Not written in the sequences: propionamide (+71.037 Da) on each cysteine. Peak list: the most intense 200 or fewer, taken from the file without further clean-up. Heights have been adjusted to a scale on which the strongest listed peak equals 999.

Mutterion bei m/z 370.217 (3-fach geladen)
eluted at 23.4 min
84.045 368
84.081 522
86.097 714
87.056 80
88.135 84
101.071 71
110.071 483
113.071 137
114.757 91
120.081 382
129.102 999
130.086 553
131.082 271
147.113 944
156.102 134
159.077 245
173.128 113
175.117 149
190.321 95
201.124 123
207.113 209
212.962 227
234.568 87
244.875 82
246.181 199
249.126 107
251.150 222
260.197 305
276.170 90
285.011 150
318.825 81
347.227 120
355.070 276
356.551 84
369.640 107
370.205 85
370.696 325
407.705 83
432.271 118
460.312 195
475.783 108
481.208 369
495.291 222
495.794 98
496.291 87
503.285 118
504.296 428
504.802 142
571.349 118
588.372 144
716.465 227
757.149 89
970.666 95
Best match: TGSFKQLTVK (very strong)
Modified residues: none
Cleavages seen: 9 of 9
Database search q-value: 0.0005
Stretches of unproven order: none
Fragment ions: y1-H2O+ at 129.102 | y1+ at 147.113 | Imm-L/I at 86.097 | y1-NH3+ at 130.086 | Imm-K-NH3 at 84.081 | y9++ at 504.296 | Imm-F at 120.081 | Imm-Q-NH3 at 84.045 | a2+ at 131.082 | b2+ at 159.077 | y6+ at 716.465 | y9-H2O++ at 495.291 | y2+ at 246.181 | y4+ at 460.312 | y5+ at 588.372 | y9++ M+1 at 504.802 | int. TV at 201.124 | y3+ at 347.227 | y7++ at 432.271 | y5-NH3+ at 571.349 | int. TV-CO at 173.128 | y8++ at 475.783 | y9-H2O++ M+1 at 495.794 | int. FK at 276.170 | y9-H2O++ M+2 at 496.291 | Imm-Q at 101.071

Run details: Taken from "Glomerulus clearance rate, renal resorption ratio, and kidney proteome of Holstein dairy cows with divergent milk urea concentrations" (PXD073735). The sample analysed here came from Bos taurus. Conditions of this sample: strain: German Holstein; material: kidney cortex and medulla; medium: total mixed ration, 15% crude protein. Digested with trypsin. Note that the instrument was Q Exactive HF.